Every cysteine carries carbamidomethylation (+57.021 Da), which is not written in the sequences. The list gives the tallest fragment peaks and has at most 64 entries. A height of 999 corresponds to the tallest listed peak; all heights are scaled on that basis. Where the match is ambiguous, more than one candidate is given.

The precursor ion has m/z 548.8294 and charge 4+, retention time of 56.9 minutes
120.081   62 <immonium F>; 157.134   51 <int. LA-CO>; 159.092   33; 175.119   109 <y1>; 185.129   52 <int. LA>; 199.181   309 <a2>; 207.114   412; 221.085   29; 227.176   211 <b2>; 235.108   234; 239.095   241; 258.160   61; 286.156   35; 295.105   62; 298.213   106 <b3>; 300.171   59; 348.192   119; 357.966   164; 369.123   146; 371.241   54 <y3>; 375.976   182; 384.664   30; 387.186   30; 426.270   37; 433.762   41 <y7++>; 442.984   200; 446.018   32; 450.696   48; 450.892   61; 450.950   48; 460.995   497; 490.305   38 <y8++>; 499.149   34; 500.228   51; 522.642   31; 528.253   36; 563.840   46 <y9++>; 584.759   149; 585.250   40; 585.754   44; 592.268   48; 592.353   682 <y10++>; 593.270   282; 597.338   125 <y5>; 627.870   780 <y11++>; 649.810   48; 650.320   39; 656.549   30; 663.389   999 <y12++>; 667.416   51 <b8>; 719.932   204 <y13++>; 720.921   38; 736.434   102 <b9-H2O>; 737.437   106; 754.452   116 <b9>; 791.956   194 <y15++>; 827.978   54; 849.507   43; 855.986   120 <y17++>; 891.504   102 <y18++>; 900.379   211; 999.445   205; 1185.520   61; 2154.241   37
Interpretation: LLALAGAGSLAAGFLLRPEPVR (prob. 99%)
Modified residues: none
Formula: C101H170N28O26
Calculated mass: 2191.2841 Da
Precursor mass error: +2.0 ppm
From protein: Creatine kinase U-type, mitochondrial (CKMT1A, P12532)
Order not shown by the fragments: G6-A7, L16-R17, P18-E19, P20-V21

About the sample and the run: Derived from Homo sapiens. The protease used was trypsin. Which fragmentation method? HCD.